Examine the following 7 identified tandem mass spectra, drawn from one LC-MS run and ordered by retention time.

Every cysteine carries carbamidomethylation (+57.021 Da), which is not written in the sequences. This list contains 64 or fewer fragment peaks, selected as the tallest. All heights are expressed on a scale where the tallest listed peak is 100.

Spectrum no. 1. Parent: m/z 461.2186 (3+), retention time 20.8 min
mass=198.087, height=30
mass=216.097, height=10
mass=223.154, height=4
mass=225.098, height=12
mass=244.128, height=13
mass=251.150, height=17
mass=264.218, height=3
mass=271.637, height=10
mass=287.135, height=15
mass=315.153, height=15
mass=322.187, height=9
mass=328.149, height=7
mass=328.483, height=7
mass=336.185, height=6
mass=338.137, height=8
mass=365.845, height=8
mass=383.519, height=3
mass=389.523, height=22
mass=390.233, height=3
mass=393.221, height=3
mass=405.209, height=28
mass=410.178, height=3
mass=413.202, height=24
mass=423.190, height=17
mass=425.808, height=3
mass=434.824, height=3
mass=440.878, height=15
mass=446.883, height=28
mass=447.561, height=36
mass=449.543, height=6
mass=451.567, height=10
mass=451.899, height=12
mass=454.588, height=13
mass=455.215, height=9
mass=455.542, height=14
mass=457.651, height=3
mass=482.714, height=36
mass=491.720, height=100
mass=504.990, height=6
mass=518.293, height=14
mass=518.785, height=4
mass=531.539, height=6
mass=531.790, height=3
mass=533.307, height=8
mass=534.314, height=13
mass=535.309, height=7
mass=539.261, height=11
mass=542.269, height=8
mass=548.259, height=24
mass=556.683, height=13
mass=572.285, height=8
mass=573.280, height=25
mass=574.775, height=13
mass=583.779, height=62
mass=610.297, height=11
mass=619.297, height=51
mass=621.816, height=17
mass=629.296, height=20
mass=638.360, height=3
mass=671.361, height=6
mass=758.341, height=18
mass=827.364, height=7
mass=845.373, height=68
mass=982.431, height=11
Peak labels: [(405.209, "y3 +TER"), (542.269, "y4 +H"), (271.637, "y4^2+"), (629.296, "y5 +S"), (315.153, "y5^2+"), (758.341, "y6 +E"), (845.373, "y7 +S"), (423.190, "y7^2+"), (982.431, "y8 +H"), (491.720, "y8^2+"), (548.259, "y9^2+ +L"), (365.845, "y9^3+"), (583.779, "y10^2+ +A"), (389.523, "y10^3+"), (619.297, "y11^2+ +A"), (413.202, "y11^3+"), (216.097, "b2 +[Carbamyl]-TA"), (287.135, "b3 +A"), (827.364, "y7-H2O"), (482.714, "y8-H2O^2+"), (539.261, "y9-H2O^2+"), (574.775, "y10-H2O^2+"), (610.297, "y11-H2O^2+"), (198.087, "b2-H2O"), (455.215, "precursor-H2O^3+"), (455.542, "precursor-NH3^3+"), (223.154, "int(LH-CO)"), (225.098, "int(HS)"), (251.150, "int(LH)"), (322.187, "int(ALH)"), (393.221, "int(AALH)")]
Assignment: [Carbamyl]-TAALHSESHTER (99%)

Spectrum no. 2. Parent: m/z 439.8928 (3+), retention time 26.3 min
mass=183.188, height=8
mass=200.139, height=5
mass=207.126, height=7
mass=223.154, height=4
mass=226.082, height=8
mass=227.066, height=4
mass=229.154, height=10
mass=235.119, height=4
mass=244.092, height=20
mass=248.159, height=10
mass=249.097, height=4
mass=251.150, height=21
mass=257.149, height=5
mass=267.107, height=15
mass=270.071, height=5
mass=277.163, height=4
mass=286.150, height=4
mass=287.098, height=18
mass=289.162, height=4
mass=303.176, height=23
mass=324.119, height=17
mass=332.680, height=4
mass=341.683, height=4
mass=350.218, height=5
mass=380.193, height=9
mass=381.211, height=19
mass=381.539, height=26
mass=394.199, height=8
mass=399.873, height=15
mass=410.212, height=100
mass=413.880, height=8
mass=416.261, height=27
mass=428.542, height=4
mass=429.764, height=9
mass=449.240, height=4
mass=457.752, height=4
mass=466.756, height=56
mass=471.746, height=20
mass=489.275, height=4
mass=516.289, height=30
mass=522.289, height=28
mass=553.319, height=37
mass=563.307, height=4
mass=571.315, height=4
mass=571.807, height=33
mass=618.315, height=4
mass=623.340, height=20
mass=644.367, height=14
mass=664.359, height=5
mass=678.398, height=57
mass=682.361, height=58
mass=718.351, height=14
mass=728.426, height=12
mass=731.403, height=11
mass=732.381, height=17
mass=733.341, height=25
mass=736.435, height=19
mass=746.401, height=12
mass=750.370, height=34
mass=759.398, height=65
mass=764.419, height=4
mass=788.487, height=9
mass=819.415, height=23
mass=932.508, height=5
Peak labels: [(303.176, "y2 +QR"), (416.261, "y3 +I"), (553.319, "y4 +H"), (277.163, "y4^2+"), (682.361, "y5 +E"), (341.683, "y5^2+"), (819.415, "y6 +H"), (410.212, "y6^2+"), (932.508, "y7 +L"), (466.756, "y7^2+"), (516.289, "y8^2+ +V"), (287.098, "b2 +[Carbamyl]-DQ"), (286.150, "y2-NH3"), (332.680, "y5-H2O^2+"), (457.752, "y7-H2O^2+"), (571.315, "y9-H2O^2+"), (571.807, "y9-NH3^2+"), (270.071, "b2-NH3"), (223.154, "int(LH-CO)"), (249.097, "int(HE-H2O)"), (251.150, "int(LH)"), (267.107, "int(HE)"), (350.218, "int(VLH)"), (380.193, "int(LHE)")]
Assignment: [Carbamyl]-DQVLHEHIQR (99%)

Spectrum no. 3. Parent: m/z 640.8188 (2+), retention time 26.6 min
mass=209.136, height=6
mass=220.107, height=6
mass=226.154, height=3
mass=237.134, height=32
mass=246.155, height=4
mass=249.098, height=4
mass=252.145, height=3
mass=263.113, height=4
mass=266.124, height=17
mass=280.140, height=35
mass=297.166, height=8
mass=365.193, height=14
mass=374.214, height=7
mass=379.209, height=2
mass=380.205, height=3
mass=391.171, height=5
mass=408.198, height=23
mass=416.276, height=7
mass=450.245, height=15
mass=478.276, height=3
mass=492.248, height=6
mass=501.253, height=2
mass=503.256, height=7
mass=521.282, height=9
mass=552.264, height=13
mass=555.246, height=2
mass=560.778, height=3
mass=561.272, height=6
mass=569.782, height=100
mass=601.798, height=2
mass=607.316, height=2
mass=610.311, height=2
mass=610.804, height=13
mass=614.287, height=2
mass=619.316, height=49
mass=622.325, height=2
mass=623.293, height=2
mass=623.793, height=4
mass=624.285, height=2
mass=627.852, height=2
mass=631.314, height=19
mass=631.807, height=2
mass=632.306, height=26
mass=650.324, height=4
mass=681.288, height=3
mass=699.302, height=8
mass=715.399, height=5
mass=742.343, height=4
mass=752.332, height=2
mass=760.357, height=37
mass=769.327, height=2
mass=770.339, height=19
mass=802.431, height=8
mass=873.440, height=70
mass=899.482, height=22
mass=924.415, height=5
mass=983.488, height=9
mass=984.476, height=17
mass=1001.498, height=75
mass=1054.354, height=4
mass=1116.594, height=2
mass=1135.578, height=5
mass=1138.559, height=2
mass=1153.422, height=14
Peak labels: [(246.155, "y2 +AR"), (374.214, "y3 +Q"), (503.256, "y4 +E"), (631.314, "y5 +Q"), (760.357, "y6 +E"), (873.440, "y7 +L"), (1001.498, "y8 +Q"), (501.253, "y8^2+"), (1138.559, "y9 +H"), (569.782, "y9^2+"), (280.140, "b2 +[Carbamyl]-VH"), (408.198, "b3 +Q"), (521.282, "b4 +L"), (650.324, "b5 +E"), (614.287, "y5-NH3"), (742.343, "y6-H2O"), (983.488, "y8-H2O"), (984.476, "y8-NH3"), (492.248, "y8-H2O^2+"), (560.778, "y9-H2O^2+"), (561.272, "y9-NH3^2+"), (391.171, "b3-NH3"), (252.145, "a2"), (380.205, "a3"), (622.325, "a5"), (632.306, "precursor-NH3^2+"), (266.124, "int(HQ)"), (379.209, "int(HQL)")]
Assignment: [Carbamyl]-VHQLEQEQAR (99%)

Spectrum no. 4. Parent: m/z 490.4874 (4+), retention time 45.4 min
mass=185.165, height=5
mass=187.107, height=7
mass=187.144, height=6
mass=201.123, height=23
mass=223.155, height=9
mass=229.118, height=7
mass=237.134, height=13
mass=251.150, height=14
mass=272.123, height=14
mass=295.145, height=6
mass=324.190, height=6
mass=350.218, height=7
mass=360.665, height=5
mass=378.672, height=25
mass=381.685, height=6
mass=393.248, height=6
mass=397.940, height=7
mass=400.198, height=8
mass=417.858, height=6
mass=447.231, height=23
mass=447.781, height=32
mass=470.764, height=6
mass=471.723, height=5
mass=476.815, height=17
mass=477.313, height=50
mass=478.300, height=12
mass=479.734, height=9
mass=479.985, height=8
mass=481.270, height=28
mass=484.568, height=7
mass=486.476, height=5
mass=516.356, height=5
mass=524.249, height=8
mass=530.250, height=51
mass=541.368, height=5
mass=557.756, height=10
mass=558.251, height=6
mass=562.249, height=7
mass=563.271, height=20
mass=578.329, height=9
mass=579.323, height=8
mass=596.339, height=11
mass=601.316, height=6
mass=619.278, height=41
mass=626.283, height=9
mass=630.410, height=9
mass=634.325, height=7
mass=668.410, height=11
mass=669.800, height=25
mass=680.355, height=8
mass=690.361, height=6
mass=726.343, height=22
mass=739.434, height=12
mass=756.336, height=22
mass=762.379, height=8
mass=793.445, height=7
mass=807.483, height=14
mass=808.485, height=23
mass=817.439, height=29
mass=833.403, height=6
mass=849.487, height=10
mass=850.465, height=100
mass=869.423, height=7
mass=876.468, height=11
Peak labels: [(447.231, "y4"), (562.249, "y5 +D"), (619.278, "y6 +G"), (756.336, "y7 +H"), (378.672, "y7^2+"), (869.423, "y8 +L"), (557.756, "y10^2+ +NM"), (626.283, "y11^2+ +H"), (417.858, "y11^3+"), (669.800, "y12^2+ +S"), (726.343, "y13^2+ +L"), (484.568, "y13^3+"), (530.250, "y14^3+ +H"), (397.940, "y14^4+"), (563.271, "y15^3+ +V"), (272.123, "b2 +[Carbamyl]-DL"), (690.361, "b6-H2O"), (471.723, "b8-NH3^2+"), (350.218, "int(LVH)")]
Assignment: [Carbamyl]-DLVHLSHNMLHGDGTNR (99%)

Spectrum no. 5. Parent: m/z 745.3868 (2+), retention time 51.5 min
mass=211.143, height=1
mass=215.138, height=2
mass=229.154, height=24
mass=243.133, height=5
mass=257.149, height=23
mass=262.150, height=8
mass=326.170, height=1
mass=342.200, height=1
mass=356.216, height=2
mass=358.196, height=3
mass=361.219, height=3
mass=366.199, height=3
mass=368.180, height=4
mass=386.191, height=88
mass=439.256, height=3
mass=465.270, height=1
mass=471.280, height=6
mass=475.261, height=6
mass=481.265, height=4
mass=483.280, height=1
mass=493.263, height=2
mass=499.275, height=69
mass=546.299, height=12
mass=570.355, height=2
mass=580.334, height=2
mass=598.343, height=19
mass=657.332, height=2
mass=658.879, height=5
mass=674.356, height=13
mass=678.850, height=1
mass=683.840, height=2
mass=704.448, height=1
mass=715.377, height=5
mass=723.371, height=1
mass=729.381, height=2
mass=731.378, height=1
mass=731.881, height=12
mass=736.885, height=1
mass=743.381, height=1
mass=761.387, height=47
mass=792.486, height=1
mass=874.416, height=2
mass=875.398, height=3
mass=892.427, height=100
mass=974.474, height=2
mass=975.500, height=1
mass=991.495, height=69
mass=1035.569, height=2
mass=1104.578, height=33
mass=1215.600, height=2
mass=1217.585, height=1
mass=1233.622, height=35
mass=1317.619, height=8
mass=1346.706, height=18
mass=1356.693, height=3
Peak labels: [(262.150, "y2 +SR"), (361.219, "y3 +V"), (475.261, "y4 +N"), (546.299, "y5 +A"), (674.356, "y6 +Q"), (761.387, "y7 +S"), (892.427, "y8 +M"), (991.495, "y9 +V"), (1104.578, "y10 +L"), (657.332, "y6-NH3"), (743.381, "y7-H2O"), (874.416, "y8-H2O"), (875.398, "y8-NH3"), (974.474, "y9-NH3")]
Assignment: [Carbamyl]-DVKLVMSQANVSR (90%)

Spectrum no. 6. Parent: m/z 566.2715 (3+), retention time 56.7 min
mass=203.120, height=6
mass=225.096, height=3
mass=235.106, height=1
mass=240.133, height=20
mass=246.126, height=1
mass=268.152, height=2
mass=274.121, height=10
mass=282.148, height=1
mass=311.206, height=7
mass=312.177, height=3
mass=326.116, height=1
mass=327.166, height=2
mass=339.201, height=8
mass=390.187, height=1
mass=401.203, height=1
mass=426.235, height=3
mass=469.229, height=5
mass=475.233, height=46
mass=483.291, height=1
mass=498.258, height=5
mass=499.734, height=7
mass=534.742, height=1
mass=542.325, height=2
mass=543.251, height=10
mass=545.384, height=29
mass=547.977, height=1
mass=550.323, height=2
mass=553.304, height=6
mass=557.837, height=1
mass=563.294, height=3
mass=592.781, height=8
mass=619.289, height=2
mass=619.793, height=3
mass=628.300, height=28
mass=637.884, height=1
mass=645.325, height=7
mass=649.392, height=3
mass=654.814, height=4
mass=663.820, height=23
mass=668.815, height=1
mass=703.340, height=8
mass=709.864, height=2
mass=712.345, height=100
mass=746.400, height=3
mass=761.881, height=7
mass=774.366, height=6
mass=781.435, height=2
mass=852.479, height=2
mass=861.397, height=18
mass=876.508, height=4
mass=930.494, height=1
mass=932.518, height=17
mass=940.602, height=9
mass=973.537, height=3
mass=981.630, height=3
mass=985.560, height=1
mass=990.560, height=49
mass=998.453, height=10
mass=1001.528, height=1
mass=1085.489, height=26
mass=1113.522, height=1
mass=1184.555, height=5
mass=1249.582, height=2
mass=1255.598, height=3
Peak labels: [(312.177, "y2 +HR"), (498.258, "y3 +W"), (645.325, "y4 +F"), (774.366, "y5 +E"), (861.397, "y6 +S"), (998.453, "y7 +H"), (499.734, "y7^2+"), (1085.489, "y8 +S"), (543.251, "y8^2+"), (1184.555, "y9 +V"), (592.781, "y9^2+"), (1255.598, "y10 +A"), (628.300, "y10^2+"), (663.820, "y11^2+ +A"), (712.345, "y12^2+ +P"), (475.233, "y12^3+"), (761.881, "y13^2+ +V"), (274.121, "b2 +[Carbamyl]-MV"), (619.289, "y10-H2O^2+"), (619.793, "y10-NH3^2+"), (654.814, "y11-H2O^2+"), (703.340, "y12-H2O^2+"), (246.126, "a2"), (225.096, "int(SH)"), (240.133, "int(PAA)"), (339.201, "int(VPAA)"), (426.235, "int(PAAVS)"), (563.294, "int(PAAVSH)")]
Assignment: [Carbamyl]-MVPAAVSHSEFWHR (99%)

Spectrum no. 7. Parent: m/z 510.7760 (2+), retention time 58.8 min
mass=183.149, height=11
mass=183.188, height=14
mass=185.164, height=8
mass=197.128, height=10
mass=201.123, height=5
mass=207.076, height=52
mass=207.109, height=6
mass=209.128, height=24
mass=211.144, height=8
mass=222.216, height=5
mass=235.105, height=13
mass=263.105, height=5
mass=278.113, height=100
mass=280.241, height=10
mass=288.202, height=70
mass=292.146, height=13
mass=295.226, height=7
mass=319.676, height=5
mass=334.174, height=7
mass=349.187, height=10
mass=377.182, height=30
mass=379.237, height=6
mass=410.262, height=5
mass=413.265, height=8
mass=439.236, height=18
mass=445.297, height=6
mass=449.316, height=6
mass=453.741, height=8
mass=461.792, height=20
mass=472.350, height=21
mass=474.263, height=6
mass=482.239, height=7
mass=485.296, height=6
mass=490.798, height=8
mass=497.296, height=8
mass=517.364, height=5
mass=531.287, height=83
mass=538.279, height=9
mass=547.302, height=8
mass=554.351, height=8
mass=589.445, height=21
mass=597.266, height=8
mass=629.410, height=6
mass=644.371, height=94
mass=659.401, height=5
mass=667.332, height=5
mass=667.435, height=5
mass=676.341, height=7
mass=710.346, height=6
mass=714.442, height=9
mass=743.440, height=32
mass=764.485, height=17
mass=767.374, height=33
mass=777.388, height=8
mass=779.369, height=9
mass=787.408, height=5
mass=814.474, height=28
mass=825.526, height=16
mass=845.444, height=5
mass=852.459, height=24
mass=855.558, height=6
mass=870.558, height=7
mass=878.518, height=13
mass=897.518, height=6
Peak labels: [(288.202, "y2 +LR"), (474.263, "y4 +AD"), (531.287, "y5 +G"), (644.371, "y6 +I"), (743.440, "y7 +V"), (814.474, "y8 +A"), (207.076, "b1 +[Carbamyl]-Y"), (278.113, "b2 +A"), (377.182, "b3 +V"), (349.187, "a3")]
Assignment: [Carbamyl]-YAVIGADLR (99%)

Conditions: The sample was obtained from Homo sapiens. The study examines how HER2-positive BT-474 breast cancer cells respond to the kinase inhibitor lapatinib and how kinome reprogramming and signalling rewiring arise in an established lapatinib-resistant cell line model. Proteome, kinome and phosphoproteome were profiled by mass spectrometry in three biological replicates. Conditions of this sample: strain: BT-474; material: cultured breast cancer cells; extract: full proteome, hydrophilic strong anion exchange fractionation; fraction: 9. Protease: trypsin. The technique used to fragment the peptides was HCD.